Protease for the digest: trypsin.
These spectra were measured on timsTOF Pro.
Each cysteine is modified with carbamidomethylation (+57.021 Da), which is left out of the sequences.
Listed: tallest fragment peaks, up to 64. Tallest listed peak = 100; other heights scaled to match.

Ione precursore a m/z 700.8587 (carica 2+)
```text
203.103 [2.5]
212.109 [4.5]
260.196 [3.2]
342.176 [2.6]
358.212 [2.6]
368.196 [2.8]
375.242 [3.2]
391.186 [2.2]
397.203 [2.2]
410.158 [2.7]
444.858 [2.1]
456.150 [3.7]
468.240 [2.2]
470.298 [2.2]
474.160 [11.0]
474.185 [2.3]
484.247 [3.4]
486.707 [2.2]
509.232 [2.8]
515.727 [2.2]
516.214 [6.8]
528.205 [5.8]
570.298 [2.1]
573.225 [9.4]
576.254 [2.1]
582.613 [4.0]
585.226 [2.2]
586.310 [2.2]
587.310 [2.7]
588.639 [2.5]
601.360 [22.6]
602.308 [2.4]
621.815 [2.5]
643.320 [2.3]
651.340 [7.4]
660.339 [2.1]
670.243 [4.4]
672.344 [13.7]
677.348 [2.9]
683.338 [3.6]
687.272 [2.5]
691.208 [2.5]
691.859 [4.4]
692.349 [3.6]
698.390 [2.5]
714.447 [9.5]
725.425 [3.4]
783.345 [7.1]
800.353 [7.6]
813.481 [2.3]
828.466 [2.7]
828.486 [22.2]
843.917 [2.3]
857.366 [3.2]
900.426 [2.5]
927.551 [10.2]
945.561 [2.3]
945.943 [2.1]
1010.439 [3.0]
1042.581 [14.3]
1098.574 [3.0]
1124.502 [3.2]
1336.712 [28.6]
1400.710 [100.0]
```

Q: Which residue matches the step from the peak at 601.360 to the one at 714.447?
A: Gap: 113.087 | Match: leucine or isoleucine (L/I) | Residue mass: 113.084

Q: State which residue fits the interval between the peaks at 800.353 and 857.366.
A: They sit 57.013 apart, and that matches glycine (G) (residue mass 57.021).

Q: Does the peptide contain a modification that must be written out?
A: Yes. Modification entry: oxidation on M4.

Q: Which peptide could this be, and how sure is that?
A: GPGM(ox)DVNLGGLNLK
Conf.: firm, 98%

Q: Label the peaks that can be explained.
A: 260.196 [y2], 342.176 [internal NLGG], 456.150 [b5-H2O], 470.298 [y4-NH3], 474.160 [b5], 509.232 [b6-CH4SO], 573.225 [b6], 586.310 [y11-H2O^2], 601.360 [y6], 670.243 [b7-NH3], 672.344 [y13^2], 687.272 [b7], 691.859 [p-H2O^2], 692.349 [p-NH3^2], 714.447 [y7], 800.353 [b8], 828.486 [y8], 857.366 [b9], 927.551 [y9], 1010.439 [b11-NH3], 1042.581 [y10], 1124.502 [b12-NH3], 1400.710 [p]

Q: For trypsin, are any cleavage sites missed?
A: Zero missed sites.

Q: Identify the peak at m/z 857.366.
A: That peak, m/z 857.366, is b9: the first 9 residues (GPGMDVNLG), charge 1+.